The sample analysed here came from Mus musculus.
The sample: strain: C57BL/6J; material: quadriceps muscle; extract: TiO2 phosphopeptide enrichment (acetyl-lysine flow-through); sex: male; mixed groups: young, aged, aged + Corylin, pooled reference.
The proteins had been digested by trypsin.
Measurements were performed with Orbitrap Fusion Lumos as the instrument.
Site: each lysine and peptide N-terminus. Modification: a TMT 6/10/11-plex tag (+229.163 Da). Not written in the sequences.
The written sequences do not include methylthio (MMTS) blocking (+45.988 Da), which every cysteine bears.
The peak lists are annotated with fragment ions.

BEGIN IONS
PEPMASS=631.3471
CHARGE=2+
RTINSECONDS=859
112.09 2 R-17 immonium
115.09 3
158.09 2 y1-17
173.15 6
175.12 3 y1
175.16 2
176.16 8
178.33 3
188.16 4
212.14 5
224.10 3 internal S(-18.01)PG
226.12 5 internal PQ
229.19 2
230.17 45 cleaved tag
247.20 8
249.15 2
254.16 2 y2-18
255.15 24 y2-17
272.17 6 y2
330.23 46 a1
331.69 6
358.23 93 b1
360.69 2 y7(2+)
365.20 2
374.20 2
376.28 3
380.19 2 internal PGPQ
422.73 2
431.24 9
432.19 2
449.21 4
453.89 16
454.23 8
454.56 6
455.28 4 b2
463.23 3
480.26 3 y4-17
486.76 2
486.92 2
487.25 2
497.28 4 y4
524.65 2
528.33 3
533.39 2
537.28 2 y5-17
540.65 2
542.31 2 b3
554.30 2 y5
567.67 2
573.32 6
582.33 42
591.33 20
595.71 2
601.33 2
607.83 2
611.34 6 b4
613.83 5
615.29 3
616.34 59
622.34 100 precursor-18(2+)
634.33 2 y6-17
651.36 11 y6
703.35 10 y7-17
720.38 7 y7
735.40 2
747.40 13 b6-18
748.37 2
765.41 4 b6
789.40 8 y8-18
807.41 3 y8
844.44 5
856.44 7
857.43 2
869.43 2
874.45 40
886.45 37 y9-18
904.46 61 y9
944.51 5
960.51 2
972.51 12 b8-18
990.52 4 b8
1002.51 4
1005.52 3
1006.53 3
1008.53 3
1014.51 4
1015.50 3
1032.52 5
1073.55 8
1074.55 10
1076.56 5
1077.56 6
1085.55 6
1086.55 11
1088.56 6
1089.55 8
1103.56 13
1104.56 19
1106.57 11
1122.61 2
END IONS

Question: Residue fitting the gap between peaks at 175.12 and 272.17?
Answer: Gap 97.05: proline (P), residue mass 97.05.

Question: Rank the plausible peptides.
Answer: {"QPSS(-18.01)PGPQPR": "highly likely, 90%"}

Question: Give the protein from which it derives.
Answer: Alpha-1-syntrophin (Snta1, Q61234), residues 192 to 201.

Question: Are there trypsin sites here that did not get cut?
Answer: Missed cleavages: none.

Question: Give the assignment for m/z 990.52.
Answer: Peak m/z 990.52 -> b8: the first 8 residues (QPSSPGPQ), charge 1+.